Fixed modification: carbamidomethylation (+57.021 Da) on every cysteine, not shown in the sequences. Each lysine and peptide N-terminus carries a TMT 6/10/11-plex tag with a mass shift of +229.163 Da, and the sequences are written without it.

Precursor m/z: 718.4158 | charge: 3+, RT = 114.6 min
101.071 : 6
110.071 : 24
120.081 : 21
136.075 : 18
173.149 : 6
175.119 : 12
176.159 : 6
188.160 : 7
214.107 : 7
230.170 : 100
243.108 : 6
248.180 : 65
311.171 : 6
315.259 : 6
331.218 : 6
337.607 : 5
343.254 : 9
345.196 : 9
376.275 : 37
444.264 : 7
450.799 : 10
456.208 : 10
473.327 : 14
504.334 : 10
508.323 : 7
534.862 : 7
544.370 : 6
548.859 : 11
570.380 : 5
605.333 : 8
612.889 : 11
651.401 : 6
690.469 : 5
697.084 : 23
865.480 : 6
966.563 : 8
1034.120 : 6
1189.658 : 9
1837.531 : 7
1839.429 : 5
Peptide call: DVVKPVQMM[+15.9949]FQK
Confidence: 0.55
Next best: DVVKPVQM[+15.9949]MFQK [0.40]
Protein match: NK13 (Serpinb6b, O08804) | Position in protein: 194-205 | Organism: Mus musculus
Ions assigned (top candidate): whole tag at 230.170, y1+ at 376.275, precursor-CH4SO+++ at 697.084, immonium F at 120.081, b7++ at 612.889, b6++ at 548.859, b4++ at 450.799, y2+ at 504.334, b1+ at 345.196, y8-CH4SO+ at 1189.658, b2+ at 444.264, y3+ at 651.401, immonium Q at 101.071, y5-CH4SO+ at 865.480

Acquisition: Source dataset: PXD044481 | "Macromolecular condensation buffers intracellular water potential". The sample was prepared from Mus musculus. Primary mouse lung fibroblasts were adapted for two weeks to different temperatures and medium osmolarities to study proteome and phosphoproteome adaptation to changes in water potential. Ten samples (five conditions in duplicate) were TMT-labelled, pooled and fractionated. Sample details: material: primary lung fibroblasts; tmt channels: control, hypoosmotic, hyperosmotic, low temperature, high temperature (duplicates) mixed in one run. Protease used: trypsin. How were the spectra acquired? On Q Exactive, using HCD.